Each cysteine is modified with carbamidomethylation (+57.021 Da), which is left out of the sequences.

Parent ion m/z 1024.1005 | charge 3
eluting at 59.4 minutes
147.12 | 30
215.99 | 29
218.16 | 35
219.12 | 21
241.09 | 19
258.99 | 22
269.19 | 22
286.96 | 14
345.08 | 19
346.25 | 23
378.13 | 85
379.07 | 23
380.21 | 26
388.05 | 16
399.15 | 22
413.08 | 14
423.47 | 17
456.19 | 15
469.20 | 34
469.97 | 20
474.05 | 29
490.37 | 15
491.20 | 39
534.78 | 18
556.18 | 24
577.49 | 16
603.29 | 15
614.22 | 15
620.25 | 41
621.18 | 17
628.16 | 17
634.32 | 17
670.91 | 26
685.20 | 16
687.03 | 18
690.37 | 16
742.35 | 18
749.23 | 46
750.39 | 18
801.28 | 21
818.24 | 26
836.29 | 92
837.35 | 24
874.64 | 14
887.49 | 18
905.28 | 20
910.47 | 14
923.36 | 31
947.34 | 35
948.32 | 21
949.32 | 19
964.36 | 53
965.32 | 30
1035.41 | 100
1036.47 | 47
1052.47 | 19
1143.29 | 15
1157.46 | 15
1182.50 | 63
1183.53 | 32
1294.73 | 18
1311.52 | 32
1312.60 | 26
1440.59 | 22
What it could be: {"EGTQASEGYFSQSQEEEFAQSEELCAK selected as M+1": "probable"}
Modifications: only the fixed ones
Backbone bonds with an ion: 15 of 26
Protein match: Drebrin (DBN1, Q16643)
Residues: 589-615
Precursor neutral mass: 3069.280 Da (M+1 peak)
Residues the ladder does not order: E1-Y9, F10-S11, Q12-S13, Q14-E15
Ion assignments:
147.12  y1
218.16  y2
378.13  y3
491.20  y4
620.25  y5
749.23  y6
836.29  y7
964.36  y8
1035.41  y9
1182.50  y10
1311.52  y11
1440.59  y12
923.36  b9
1157.46  b11
687.03  b13++
603.29  y5-NH3
818.24  y7-H2O
947.34  y8-NH3
399.15  b4-NH3
469.20  b5-H2O
556.18  b6-H2O
685.20  b7-H2O
905.28  b9-H2O
1052.47  b10-H2O
379.07  y3 13C
621.18  y5 13C
750.39  y6 13C
837.35  y7 13C
948.32  y8-NH3 13C
965.32  y8 13C
1036.47  y9 13C
1183.53  y10 13C
1312.60  y11 13C

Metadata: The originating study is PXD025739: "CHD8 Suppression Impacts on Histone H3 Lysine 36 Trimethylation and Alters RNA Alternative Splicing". Sample origin: Homo sapiens. Experimental condition: strain: iPSC-derived neural progenitor line GM8330-8; material: nuclear fraction; treatment: CHD8 immunoprecipitation (antibody NB100-60417, N-terminal); extract: co-immunoprecipitate, in-gel trypsin digest. Enzyme used for proteolysis: trypsin. Measured on Orbitrap Fusion (HCD). Fragment m/z values are accurate only to about 0.5.